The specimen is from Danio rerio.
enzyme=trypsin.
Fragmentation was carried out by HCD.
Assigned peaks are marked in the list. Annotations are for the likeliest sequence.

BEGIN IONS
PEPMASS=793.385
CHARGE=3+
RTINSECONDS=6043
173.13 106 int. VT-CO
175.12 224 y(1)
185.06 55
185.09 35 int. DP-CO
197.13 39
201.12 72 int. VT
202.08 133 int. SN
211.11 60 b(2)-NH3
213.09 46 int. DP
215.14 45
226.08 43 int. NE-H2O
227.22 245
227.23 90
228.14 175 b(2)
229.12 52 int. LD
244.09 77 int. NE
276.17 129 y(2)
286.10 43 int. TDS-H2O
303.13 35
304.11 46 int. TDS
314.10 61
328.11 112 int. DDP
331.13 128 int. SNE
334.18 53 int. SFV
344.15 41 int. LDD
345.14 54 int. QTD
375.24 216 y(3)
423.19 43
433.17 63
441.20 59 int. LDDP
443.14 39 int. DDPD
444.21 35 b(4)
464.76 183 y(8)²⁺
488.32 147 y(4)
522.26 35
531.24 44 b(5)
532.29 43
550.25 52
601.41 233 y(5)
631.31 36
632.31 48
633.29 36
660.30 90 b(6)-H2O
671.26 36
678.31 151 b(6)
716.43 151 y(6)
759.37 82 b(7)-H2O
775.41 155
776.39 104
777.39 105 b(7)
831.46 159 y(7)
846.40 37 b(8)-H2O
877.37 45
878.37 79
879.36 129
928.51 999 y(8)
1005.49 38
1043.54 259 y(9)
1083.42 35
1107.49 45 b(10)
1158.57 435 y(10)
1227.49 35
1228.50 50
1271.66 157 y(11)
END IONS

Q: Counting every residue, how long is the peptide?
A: Its length is 21 residues.

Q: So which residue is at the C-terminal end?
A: Arginine (R).

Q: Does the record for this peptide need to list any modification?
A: No reportable modification.

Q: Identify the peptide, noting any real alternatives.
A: VQTDSFVSNELDDPDDLIVTR
Probability: 0.99

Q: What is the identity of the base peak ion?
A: The peak at m/z 928.51 is assigned to y(8), which represents the last 8 residues (PDDLIVTR), charge 1+.

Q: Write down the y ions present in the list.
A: y1, y2, y3, y4, y5, y6, y7, y8, y9, y10 and y11.

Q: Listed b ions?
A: b2, b4, b5, b6, b7 and b10.